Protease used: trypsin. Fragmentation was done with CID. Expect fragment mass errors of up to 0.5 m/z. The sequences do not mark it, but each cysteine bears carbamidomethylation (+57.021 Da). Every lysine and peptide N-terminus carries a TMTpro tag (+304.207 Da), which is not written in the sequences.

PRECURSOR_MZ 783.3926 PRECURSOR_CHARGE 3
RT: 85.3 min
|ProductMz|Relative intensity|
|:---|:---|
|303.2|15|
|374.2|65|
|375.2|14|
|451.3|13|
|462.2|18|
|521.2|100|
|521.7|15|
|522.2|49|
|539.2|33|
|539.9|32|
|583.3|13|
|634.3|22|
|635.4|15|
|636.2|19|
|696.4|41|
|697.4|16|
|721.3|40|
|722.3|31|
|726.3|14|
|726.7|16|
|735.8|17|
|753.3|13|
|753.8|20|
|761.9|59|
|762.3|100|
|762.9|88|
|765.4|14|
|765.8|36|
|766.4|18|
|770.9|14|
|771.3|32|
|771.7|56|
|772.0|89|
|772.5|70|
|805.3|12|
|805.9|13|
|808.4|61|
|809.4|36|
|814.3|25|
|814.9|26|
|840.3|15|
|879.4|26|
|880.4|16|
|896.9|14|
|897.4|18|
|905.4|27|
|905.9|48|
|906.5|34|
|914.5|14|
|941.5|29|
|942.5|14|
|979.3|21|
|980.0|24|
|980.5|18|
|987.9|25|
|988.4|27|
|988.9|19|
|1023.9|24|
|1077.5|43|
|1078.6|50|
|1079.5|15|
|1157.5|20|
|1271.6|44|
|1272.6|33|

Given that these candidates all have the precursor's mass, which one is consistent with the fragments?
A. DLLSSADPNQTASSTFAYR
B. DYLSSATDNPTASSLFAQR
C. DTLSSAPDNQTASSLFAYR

Candidate B: DYLSSATDNPTASSLFAQR.

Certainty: firm, 99%
What each peak is: y2 303.2, y3 374.2, y4 521.2, y5 634.3, y6 721.3, y7 808.4, y8 879.4, y10 1077.5, y10^2 539.2, b2 583.3, b3 696.4, b6 941.5, b8 1157.5, b9 1271.6, b9^2 636.2, b11^2 735.8, b12^2 771.3, b13^2 814.3, b15^2 914.5, b16^2 987.9, b4-H2O 765.4, b11-H2O^2 726.3, b12-H2O^2 761.9, b13-H2O^2 805.3, b15-H2O^2 905.4, b18-H2O^2 1078.6, y3+i 375.2, b3+i 697.4, y7+i 809.4, y8+i 880.4, b6+i 942.5, b9+i 1272.6